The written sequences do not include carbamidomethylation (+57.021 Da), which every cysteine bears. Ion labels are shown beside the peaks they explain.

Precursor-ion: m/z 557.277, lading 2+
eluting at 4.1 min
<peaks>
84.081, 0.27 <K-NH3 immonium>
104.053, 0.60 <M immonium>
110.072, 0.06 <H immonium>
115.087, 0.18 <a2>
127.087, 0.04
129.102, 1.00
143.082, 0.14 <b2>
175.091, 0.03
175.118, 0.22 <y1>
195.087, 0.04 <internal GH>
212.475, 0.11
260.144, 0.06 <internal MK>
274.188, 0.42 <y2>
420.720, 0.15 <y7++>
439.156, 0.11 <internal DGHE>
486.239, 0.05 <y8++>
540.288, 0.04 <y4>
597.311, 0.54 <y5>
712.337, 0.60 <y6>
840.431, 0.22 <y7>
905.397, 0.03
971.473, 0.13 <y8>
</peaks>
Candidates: {"AAMKDGHEVR": 0.99}
Mods: none; Chemical formula: C45H76N16O15S; Calculated monoisotopic mass: 1112.5397 Da; Intensity explained: 76%; Bond coverage: 7 of 9; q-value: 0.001; Neutral mass: 1112.539 Da

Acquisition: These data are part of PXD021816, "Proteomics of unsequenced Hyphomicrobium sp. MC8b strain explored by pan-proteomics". Taxonomy: Hyphomicrobium sp. MC8b. Sample details: strain: MC8b; material: cells; medium: mineral minimal medium; time: exponential phase; genome: PRJEB40967. The protein sample was treated with trypsin for digestion. Instrument used: Q Exactive HF.